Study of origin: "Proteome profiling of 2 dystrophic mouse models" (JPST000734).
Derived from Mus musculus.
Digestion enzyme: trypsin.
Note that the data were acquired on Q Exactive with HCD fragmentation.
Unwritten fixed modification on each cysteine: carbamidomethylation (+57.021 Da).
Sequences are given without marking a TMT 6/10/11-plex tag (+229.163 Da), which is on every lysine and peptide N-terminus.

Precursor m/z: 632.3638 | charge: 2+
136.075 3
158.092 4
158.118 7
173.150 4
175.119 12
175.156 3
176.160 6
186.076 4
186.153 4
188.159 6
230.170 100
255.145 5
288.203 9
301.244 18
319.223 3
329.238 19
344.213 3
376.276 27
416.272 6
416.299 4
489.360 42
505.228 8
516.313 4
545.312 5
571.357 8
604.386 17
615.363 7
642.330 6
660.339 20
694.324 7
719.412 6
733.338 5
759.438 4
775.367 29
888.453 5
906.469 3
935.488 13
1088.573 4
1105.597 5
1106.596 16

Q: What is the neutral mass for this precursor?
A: Computed: 1262.713 Da. Method: (m/z − 1.00728) × 2.

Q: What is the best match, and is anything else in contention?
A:
1) VSEDDLK, probability 99%

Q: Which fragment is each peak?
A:
- 376.276: y1
- 489.360: y2
- 604.386: y3
- 719.412: y4
- 935.488: y6
- 329.238: b1
- 416.272: b2
- 545.312: b3
- 660.339: b4
- 775.367: b5
- 888.453: b6
- 642.330: b4-H2O
- 301.244: a1
- 230.170: intact tag

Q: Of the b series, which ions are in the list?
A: b1, b2, b3, b4, b5 and b6.

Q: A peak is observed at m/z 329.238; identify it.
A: Ion b1 is the peak at m/z 329.238: the first residue (V), charge 1+.

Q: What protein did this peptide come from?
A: 24-hydroxycholesterol 7-alpha-hydroxylase (Cyp39a1, Q9JKJ9), residues 318 to 324 (other genes whose proteins hold it: 2).